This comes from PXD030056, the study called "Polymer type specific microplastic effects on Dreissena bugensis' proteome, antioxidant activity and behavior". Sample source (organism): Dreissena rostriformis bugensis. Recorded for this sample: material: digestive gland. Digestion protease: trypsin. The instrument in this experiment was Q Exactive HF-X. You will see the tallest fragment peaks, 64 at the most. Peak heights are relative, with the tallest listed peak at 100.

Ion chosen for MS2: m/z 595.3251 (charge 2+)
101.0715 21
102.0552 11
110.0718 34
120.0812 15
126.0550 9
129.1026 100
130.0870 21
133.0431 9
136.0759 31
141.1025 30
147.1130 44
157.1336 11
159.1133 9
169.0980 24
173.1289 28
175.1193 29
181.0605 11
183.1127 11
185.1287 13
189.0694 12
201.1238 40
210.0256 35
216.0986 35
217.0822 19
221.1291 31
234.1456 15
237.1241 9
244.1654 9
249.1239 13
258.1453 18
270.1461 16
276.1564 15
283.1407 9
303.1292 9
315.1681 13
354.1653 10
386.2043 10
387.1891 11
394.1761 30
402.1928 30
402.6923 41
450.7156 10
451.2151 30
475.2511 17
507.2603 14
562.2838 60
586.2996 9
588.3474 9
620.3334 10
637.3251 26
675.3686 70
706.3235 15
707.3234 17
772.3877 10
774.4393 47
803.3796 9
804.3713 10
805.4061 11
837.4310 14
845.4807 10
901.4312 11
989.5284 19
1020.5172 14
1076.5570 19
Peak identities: 147.1130: y1 +K; 276.1564: y2 +E; 475.2511: y4 +AQ; 562.2838: y5 +S; 675.3686: y6 +I; 774.4393: y7 +V; 989.5284: y9 +SQ; 1076.5570: y10 +S; 201.1238: b2 +LS; 129.1026: y1-18; 130.0870: y1-17; 258.1453: y2-18; 386.2043: y3-18; 387.1891: y3-17; 183.1127: b2-18; 270.1461: b3-18; 173.1289: a2; 303.1292: SSQ internal; 315.1681: SQV internal; 101.0715: immonium Q; 102.0552: immonium E
Possible peptides:
1. LSSQVISAQEK [99%]
PTMs: none
Formula: C50H88N14O19
Error: +0.5 ppm
Neutral mass: 1188.636 Da
Order not shown by the fragments: S3-Q4, A8-Q9